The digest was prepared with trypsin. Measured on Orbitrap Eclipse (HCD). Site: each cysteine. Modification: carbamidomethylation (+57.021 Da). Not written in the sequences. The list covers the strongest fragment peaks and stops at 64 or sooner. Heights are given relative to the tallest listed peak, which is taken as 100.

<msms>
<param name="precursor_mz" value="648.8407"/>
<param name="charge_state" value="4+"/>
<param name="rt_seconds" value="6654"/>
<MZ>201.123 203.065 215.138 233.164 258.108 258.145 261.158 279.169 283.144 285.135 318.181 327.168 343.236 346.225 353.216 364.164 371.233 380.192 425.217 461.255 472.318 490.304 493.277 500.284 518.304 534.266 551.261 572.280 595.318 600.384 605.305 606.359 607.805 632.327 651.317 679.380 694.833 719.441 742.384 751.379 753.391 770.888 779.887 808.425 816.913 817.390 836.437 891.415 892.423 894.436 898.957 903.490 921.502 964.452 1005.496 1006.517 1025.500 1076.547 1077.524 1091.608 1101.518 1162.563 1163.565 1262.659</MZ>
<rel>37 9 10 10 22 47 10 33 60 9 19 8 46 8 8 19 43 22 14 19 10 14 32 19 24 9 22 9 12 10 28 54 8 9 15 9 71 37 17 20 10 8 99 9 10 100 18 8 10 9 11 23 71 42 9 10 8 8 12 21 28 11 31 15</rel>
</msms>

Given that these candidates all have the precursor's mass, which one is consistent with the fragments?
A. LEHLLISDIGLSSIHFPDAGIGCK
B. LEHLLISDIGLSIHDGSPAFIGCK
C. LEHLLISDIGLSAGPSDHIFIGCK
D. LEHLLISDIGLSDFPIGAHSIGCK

A fits best.

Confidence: high, 99%
Identified fragments:
- 364.164: y3
- 534.266: y5
- 605.305: y6
- 817.390: y8
- 964.452: y9
- 1101.518: y10
- 551.261: y10++
- 607.805: y11++
- 651.317: y12++
- 694.833: y13++
- 751.379: y14++
- 779.887: y15++
- 836.437: y16++
- 380.192: b3
- 493.277: b4
- 606.359: b5
- 719.441: b6
- 921.502: b8
- 461.255: b8++
- 1091.608: b10
- 770.888: y15-H2O++
- 903.490: b8-H2O
- 215.138: a2
- 201.123: int IS
- 203.065: int SD
- 258.145: int GLS
- 285.135: int HF
- 425.217: int SSIH